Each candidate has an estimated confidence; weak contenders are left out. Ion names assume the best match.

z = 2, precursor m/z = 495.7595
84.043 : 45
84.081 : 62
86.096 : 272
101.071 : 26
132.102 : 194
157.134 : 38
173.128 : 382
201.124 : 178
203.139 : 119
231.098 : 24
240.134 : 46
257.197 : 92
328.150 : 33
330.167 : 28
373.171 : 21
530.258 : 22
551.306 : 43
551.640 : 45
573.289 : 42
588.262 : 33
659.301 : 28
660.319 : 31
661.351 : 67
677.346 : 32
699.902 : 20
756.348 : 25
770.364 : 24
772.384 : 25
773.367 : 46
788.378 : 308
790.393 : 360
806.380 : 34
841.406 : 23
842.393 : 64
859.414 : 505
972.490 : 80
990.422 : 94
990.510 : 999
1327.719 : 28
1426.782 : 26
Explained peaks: 132.102 [y1 +L]; 203.139 [y2 +A]; 661.351 [y6]; 790.393 [y7 +E]; 201.124 [b2 +SL]; 330.167 [b3 +E]; 573.289 [b5 +KD]; 660.319 [b6 +S]; 788.378 [b7 +Q]; 859.414 [b8 +A]; 772.384 [y7-18]; 773.367 [y7-17]; 770.364 [b7-18]; 841.406 [b8-18]; 842.393 [b8-17]; 173.128 [a2]; 990.510 [p]; 373.171 [int EKD]; 84.043 [E-18 immonium]; 84.081 [K-17 immonium]; 86.096 [L/I immonium]; 101.071 [Q immonium]
Putative peptide: SLEKDSQAL
ID confidence: secure, 99%
Other possibilities: none in contention
Calculated mass: 989.5029 Da | Mass error: +1.5 ppm | Intensity explained: 84% | Protein's organism: Homo sapiens

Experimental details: This one is from Homo sapiens. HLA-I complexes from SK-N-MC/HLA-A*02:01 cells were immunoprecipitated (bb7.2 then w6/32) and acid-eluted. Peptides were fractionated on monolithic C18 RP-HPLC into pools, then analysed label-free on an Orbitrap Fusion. Sample details: run type: fraction series; strain: SK-N-MC expressing HLA-A*02:01; material: cells; health: Ewing sarcoma; treatment: untreated; extract: HLA class I peptides (bb7.2 immunoprecipitation); fraction: 2. Undigested sample; no protease applied. Instrument = Orbitrap Fusion.